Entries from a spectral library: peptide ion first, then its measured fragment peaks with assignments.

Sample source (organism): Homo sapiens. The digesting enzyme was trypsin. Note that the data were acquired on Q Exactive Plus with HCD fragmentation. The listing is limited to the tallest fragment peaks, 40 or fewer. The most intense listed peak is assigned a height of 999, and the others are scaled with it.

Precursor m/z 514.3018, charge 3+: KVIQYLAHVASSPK
110.072 534 H immonium
115.087 118
120.081 733
129.102 999 y1-H2O
130.086 164 y1-NH3
136.076 647 Y immonium
143.082 90
143.118 86 internal VA-CO
147.113 253 y1
171.113 89 internal VA
173.128 109
175.119 271
183.149 170
185.165 132
201.124 85
211.144 77 b2-NH3
226.155 95 b4-H2O 2+
233.165 133
242.150 188 internal IQ
244.166 280 y2
290.150 125
363.203 96 y7 2+
405.213 84 internal IQY
443.245 121
477.286 89 b8 2+
489.267 178 y5
497.282 117
498.209 125
508.625 94 parent-NH3 3+
588.336 183 y6
592.313 142 y11-NH3 2+
626.271 300
657.370 147 y12 2+
725.396 120 y7
739.355 211
796.433 146 y8
816.500 95 b7
886.424 117
909.517 83 y9
1072.577 145 y10
Chance of being right: 0.99

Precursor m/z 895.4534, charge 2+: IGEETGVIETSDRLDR
126.055 34
129.103 115
136.075 105
138.055 139
168.065 81
171.113 108 b2
175.119 999 y1
187.071 67 internal GE
204.087 149
300.154 69 b3
316.113 73 internal GEE
385.219 82 y3-H2O
387.188 64 internal ETGV
403.229 35 y3
541.320 126 y4-H2O
559.333 267 y4
630.830 66 y11 2+
668.329 36 b7-H2O
681.357 198 y12 2+
686.337 113 b7
744.363 35 y6-NH3
745.875 224 y13 2+
799.411 79 b8
810.401 92 y14 2+
831.465 35
838.904 90 y15 2+
839.415 112
845.417 115 y7-NH3
862.432 89 y7
873.436 99
873.944 121
886.449 369 parent-H2O 2+
897.482 37
974.464 120 y8-NH3
1087.538 140 y9-NH3
1104.553 65 y9
1231.565 35 b12
1243.621 92 y11-NH3
1615.787 337 b15
1633.791 38
Chance of being right: 0.99

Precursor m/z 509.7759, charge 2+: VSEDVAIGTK
72.081 999 V immonium
74.061 40 T immonium
84.045 52 E-H2O immonium
84.081 110 K-NH3 immonium
86.097 328 L/I immonium
101.071 49
102.055 87 E immonium
110.072 49
120.081 50
129.102 129 y1-H2O
130.086 44 y1-NH3
136.076 59
147.113 81 y1
157.098 30
159.113 175 a2
169.097 41 b2-H2O
173.128 96
175.119 70
185.128 42 internal AI
187.108 126 b2
189.087 45 internal SE-CO
195.076 47
201.124 62
217.082 45 internal SE
305.182 122 y3
332.109 37 internal SED
371.190 46
415.185 30 internal EDVA
418.265 62 y4
487.933 44
489.304 94 y5
502.212 36
588.371 58 y6
643.316 36
648.330 35
703.398 103 y7
818.438 39
832.442 136 y8
834.416 33
919.472 253 y9
Chance of being right: 0.99